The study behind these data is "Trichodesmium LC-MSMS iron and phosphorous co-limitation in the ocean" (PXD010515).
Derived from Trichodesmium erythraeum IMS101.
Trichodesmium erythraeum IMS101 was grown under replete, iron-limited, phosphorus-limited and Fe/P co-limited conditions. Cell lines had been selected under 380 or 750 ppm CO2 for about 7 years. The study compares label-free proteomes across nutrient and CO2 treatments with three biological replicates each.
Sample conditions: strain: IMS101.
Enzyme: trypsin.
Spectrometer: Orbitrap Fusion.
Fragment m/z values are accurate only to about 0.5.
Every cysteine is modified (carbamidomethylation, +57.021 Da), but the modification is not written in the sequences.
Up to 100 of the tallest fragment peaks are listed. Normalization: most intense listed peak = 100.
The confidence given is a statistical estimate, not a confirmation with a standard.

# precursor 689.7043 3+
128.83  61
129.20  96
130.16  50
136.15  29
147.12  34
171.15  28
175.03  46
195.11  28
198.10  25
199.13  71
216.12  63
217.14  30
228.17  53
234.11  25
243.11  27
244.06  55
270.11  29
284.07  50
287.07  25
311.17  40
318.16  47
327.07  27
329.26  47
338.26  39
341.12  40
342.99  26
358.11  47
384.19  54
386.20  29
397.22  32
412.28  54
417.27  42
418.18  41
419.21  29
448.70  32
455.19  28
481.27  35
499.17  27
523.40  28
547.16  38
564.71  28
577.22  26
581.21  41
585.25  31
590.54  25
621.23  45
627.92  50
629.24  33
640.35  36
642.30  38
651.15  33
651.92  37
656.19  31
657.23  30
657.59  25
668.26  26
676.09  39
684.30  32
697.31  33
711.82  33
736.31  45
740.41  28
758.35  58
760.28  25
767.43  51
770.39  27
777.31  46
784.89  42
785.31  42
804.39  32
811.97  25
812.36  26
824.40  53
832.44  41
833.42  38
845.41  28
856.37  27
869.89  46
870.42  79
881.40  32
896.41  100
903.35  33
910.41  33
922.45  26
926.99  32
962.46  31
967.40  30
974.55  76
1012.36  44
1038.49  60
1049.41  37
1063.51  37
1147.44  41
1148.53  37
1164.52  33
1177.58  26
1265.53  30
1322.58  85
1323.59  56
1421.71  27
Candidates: {"SKIGLFVGTTTGKTEEAAEK": 0.99}
PTMs: none | Theoretical neutral mass: 2066.0895 Da | Share of listed intensity explained: 26% | Cleavages seen: 15 of 19 | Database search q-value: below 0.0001 | Organism: Trichodesmium erythraeum | Order taken from the database: S1-K2, G12-K13, E16-A18
Peak labels: 147.12 = y1, 547.16 = y5, 676.09 = y6, 777.31 = y7, 962.46 = y9, 1063.51 = y10, 1164.52 = y11, 1265.53 = y12, 1322.58 = y13, 1421.71 = y14, 711.82 = y14 2+, 784.89 = y15 2+, 870.42 = y17 2+, 926.99 = y18 2+, 216.12 = b2, 329.26 = b3, 386.20 = b4, 499.17 = b5, 903.35 = b9, 896.41 = b18 2+, 760.28 = y7-NH3, 523.40 = y10-H2O 2+, 198.10 = b2-H2O, 1323.59 = y13 iso1